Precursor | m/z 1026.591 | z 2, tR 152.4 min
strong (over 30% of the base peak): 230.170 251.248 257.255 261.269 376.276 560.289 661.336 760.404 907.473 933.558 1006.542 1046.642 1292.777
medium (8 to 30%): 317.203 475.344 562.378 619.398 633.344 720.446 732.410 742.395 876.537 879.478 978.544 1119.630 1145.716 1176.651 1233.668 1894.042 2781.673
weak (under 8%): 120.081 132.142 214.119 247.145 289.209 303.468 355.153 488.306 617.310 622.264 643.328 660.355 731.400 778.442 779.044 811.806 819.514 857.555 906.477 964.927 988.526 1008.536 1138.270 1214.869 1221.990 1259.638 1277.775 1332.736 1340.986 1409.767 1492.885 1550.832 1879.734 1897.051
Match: [+229.1629]-SQDTVFVIGGVTGSVK[+229.1629]
Assignment confidence: 99%
Modified residues: a TMT 6/10/11-plex tag on the N-terminus and a TMT 6/10/11-plex tag on K16
Theoretical neutral mass: 2051.1669 Da
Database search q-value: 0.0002
Protein: Aminopeptidase (MGAL_10B019629, A0A8B6D196)
Protein positions: 832-847
Species: Mytilus galloprovincialis
Neutral mass: 2051.167 Da
Stretches of unproven order: Q2-D3
Annotation: imm F = 120.081, internal GGV = 214.119, cleaved tag = 230.170, internal VF = 247.145, a1 = 289.209, b1 = 317.203, y1 = 376.276, y2 = 475.344, b3 = 560.289, y3 = 562.378, y4 = 619.398, a4 = 633.344, b4-H2O = 643.328, b4 = 661.336, y5 = 720.446, a5 = 732.410, b5-H2O = 742.395, b5 = 760.404, y6 = 819.514, y7 = 876.537, a6 = 879.478, b6 = 907.473, y8 = 933.558, a7 = 978.544, b7-H2O = 988.526, b7 = 1006.542, y9 = 1046.642, b8 = 1119.630, y10 = 1145.716, b9 = 1176.651, b10 = 1233.668, y11 = 1292.777, b11 = 1332.736, y13 = 1492.885

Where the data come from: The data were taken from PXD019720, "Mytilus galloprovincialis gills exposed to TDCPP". The sample is from Mytilus galloprovincialis. Experimental condition: run type: fraction series; material: gills; mixed conditions: control, solvent control (acetone) and TDCPP 10 µg/L at 7 and 28 days; extract: high pH reversed-phase peptide fraction; fraction: fraction 6. Digestion: trypsin. The peptides were measured on LTQ Orbitrap Elite.